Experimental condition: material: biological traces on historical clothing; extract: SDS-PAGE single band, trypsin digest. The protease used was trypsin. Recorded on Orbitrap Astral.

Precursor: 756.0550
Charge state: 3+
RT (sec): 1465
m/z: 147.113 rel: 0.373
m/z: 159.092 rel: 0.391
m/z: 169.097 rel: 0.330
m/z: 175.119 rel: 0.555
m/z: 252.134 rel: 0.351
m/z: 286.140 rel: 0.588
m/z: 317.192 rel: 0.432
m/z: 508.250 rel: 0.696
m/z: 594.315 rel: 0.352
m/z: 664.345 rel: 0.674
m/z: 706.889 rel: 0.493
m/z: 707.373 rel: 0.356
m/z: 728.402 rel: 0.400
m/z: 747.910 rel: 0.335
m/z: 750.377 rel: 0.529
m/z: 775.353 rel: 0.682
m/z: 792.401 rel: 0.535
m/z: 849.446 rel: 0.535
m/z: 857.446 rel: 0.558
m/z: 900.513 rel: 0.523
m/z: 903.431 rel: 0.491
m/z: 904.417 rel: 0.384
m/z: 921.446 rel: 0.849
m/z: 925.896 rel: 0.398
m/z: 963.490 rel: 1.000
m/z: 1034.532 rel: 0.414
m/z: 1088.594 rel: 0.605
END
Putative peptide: GVDHVIEVGGPATLEQSM[Oxidation]IAAR (90%)
Modifications: oxidation on M18
Theoretical neutral mass: 2265.1423 Da
Precursor mass error: +0.4 ppm
Explained intensity: 65%
Bonds covered: 10 of 21
Measured neutral mass: 2265.143 Da
Residues whose order the peaks leave open: G1-V5, I6-E7, P11-T13, S17-I19
Fragment assignments: 175.119 (y1), 317.192 (y3), 664.345 (y6), 792.401 (y7), 921.446 (y8), 1034.532 (y9), 508.250 (b5), 750.377 (b7), 849.446 (b8), 963.490 (b10), 728.402 (y7-CH4SO), 857.446 (y8-CH4SO), 903.431 (y8-H2O), 904.417 (y8-NH3), 169.097 (internal-PA), 286.140 (internal-EVG)